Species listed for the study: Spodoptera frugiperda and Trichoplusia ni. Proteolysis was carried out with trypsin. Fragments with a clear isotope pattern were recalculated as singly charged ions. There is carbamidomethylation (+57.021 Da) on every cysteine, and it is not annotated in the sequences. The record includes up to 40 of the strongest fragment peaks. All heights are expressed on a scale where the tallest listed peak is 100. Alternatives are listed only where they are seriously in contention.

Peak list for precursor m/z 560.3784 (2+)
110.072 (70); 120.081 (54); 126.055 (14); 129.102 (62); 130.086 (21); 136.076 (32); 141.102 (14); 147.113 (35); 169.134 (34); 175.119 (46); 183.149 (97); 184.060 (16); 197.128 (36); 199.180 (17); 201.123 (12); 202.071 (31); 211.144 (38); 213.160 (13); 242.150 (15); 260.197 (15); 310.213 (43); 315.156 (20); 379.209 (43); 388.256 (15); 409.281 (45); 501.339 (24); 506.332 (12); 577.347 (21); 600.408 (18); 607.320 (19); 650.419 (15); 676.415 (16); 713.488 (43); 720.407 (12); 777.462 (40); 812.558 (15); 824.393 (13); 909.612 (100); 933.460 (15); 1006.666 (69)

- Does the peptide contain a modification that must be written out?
  None to report.

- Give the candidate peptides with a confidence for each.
  * LPPVLVIQLK	secure

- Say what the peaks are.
  129.102 = y1-H2O, 130.086 = y1-NH3, 147.113 = y1, 183.149 = a2, 211.144 = b2, 260.197 = y2, 310.213 = PVL internal, 388.256 = y3, 409.281 = PVLV internal, 501.339 = y4, 506.332 = PPVLV internal, 600.408 = y5, 650.419 = PVLVIQ internal, 713.488 = y6, 812.558 = y7, 909.612 = y8, 1006.666 = y9

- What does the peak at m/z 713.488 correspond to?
  Peak m/z 713.488 -> y6: the last 6 residues (LVIQLK), charge 1+.

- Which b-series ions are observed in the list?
  b2.

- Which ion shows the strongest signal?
  m/z 909.612, ion y8, the last 8 residues (PVLVIQLK), charge 1+.

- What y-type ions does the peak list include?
  y1, y2, y3, y4, y5, y6, y7, y8 and y9.